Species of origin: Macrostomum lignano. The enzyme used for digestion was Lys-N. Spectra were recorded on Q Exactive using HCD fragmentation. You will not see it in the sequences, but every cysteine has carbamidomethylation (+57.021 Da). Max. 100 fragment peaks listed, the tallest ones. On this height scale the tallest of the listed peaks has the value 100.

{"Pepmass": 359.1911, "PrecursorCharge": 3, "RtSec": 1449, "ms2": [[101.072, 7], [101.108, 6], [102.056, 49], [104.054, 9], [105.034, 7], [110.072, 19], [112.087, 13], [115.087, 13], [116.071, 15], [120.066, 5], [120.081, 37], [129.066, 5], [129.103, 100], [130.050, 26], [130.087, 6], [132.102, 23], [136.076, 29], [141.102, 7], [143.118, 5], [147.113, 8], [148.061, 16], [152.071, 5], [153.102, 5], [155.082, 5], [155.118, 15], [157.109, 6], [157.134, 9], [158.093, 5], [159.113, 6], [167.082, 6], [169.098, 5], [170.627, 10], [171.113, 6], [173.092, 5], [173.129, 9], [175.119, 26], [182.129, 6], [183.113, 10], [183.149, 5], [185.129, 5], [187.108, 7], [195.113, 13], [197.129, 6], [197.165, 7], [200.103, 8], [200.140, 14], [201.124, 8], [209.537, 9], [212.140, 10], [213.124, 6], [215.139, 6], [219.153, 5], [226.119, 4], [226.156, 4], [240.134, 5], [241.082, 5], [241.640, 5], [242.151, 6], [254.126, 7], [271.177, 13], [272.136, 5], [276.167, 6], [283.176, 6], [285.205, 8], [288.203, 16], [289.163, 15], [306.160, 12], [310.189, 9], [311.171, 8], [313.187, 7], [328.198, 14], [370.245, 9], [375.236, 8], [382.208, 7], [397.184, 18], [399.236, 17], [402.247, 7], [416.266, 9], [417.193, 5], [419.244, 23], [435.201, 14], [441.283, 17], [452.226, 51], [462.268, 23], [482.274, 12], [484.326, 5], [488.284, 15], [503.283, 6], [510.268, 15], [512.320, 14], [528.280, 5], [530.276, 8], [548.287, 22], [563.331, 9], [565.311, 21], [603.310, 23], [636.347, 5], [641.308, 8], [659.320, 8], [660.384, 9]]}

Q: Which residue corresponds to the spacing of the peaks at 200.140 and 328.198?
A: The step is 128.058; glutamine (Q) has residue mass 128.059 and matches it.

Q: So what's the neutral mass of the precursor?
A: Multiplying (m/z − 1.00728) by 3 gives a neutral mass of 1074.551 Da.

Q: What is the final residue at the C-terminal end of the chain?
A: Leucine or isoleucine [L/I].

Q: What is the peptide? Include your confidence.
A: KAQAEEMRL (almost certain, 99%)

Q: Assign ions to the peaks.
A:
102.056 immonium E
419.244 y3
132.102 y1
548.287 y4
399.236 b4
288.203 y2
510.268 b5-H2O
328.198 b3
200.140 b2
112.087 immonium R-NH3
271.177 y2-NH3
183.113 b2-NH3
104.054 immonium M
310.189 b3-H2O
530.276 y4-H2O
659.320 y5-H2O
311.171 b3-NH3
382.208 b4-NH3
101.072 immonium Q
182.129 b2-H2O
101.108 a1
528.280 b5

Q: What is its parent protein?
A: PHB domain-containing protein (A0A1I8ILN5), residues 1082 to 1090 (other genes whose proteins hold it: 5).

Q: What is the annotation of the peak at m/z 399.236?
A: The peak at m/z 399.236 is assigned to b4, which represents the first 4 residues (KAQA), charge 1+.

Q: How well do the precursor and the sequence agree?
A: Taking 359.1903 as the calculated m/z, the error equals +2.1 ppm.

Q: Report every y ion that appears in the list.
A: y1, y2, y3 and y4.